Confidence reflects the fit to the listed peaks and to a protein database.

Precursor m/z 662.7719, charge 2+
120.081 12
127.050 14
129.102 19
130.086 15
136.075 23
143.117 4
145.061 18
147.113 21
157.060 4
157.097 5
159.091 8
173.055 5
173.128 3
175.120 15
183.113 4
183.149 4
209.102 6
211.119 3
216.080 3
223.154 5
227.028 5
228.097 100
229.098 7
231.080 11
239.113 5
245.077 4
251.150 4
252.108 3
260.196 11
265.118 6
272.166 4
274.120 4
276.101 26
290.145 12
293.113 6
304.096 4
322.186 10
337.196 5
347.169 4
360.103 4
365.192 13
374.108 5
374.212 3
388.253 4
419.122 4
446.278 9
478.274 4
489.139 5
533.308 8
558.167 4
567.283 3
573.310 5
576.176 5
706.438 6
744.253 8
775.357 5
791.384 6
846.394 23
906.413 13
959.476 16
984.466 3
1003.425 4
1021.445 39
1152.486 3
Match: (cam)-DMDDEESWIK
Assignment confidence: 75%
Not ruled out: D(cam)MDDEESWIK (15%)
Protein match: Spectrin alpha chain, non-erythrocytic 1 (SPTAN1, Q13813)
Organism: Homo sapiens
Identified fragments (top candidate): 129.102: y1-H2O, 130.086: y1-NH3, 145.061: a1, 147.113: y1, 159.091: W immonium, 173.055: b1, 260.196: y2, 276.101: a2, 304.096: b2, 360.103: int(DDE), 419.122: b3, 446.278: y3, 533.308: y4, 791.384: y6, 906.413: y7, 1003.425: y8-H2O, 1021.445: y8, 1152.486: y9

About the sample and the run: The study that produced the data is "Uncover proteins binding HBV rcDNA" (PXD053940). organism=Homo sapiens. Experimental condition: strain: HepG2-NTCP-K7; material: cell extract; time: 5 min; extract: streptavidin bead pull-down, urea elution. Peptides were produced with trypsin as the protease. Fragment spectra were generated by HCD and measured on Orbitrap Exploris 480.